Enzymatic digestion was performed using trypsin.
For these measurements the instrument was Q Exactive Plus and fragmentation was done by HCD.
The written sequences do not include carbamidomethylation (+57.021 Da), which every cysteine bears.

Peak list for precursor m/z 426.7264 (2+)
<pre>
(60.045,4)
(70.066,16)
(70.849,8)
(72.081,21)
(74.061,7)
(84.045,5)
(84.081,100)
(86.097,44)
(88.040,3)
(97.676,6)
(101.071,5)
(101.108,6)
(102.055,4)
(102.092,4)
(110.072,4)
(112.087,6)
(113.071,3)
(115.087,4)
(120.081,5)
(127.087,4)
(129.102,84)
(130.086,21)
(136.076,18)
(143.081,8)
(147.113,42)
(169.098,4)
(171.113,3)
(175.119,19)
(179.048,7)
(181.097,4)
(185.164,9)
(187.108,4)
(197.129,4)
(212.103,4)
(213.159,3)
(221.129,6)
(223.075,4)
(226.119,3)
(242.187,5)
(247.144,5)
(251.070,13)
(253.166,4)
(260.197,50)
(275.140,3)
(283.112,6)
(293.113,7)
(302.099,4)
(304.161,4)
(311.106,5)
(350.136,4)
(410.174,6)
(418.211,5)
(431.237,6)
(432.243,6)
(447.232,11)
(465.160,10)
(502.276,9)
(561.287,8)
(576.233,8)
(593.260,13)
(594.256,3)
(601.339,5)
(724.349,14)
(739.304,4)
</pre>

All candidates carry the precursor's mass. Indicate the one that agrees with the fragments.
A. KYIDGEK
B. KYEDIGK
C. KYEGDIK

Final answer: C, KYEGDIK. Per candidate, the matched b and y ions number 3 for A, 4 for B and 6 for C.

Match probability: 99%
Peak assignments: immonium E-H2O at 84.045, immonium K-NH3 at 84.081, immonium L/I at 86.097, immonium D at 88.040, a1 at 101.108, immonium E at 102.055, y1-H2O at 129.102, y1-NH3 at 130.086, immonium Y at 136.076, y1 at 147.113, y2-H2O at 242.187, y2 at 260.197, b2-NH3 at 275.140, internal EGD at 302.099, internal YEG at 350.136, precursor-NH3^2+ at 418.211, y4 at 432.243, internal YEGD at 465.160, y5 at 561.287, b5-NH3 at 576.233, b5 at 593.260, y6 at 724.349